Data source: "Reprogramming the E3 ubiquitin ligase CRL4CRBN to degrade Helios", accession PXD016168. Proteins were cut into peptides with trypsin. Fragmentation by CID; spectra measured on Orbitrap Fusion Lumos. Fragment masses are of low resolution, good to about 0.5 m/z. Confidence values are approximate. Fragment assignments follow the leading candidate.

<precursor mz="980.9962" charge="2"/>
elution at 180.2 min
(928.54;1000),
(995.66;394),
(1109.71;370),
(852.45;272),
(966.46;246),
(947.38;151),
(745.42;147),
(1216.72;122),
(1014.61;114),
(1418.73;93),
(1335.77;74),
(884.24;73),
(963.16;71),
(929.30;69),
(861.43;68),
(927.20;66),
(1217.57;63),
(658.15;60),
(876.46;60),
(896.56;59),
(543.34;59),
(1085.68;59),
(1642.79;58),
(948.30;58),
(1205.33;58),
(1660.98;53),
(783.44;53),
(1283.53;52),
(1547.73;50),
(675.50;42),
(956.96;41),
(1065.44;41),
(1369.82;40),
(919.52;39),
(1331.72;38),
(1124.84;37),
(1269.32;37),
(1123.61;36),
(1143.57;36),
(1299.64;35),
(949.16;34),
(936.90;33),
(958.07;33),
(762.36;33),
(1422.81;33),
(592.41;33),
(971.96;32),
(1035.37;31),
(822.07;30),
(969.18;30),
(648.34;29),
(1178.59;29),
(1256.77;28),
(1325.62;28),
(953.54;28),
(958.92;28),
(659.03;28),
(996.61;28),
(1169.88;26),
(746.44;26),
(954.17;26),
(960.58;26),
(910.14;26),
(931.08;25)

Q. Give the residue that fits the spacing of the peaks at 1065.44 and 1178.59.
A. The observed gap, 113.15, agrees with the residue mass of leucine or isoleucine (L/I), 113.08.

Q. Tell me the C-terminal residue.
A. Residue: serine (S).

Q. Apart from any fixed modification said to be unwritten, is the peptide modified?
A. Yes, record a TMT 6/10/11-plex tag on the N-terminus.

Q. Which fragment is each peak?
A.
852.45 y8
966.46 y9 +N
1065.44 y10 +V
1178.59 y11 +L
1325.62 y12 +F
783.44 b5
896.56 b6 +L
995.66 b7 +V
1109.71 b8 +N
1335.77 b10 +PE
1422.81 b11 +S
1642.79 b13 +GY
996.61 b7 isotope

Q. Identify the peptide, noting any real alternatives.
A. [TMT6plex]-VYGSFLVNPESGYNVS, probability 99%

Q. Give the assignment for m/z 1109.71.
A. Peak m/z 1109.71 -> b8: the first 8 residues (VYGSFLVN), charge 1+.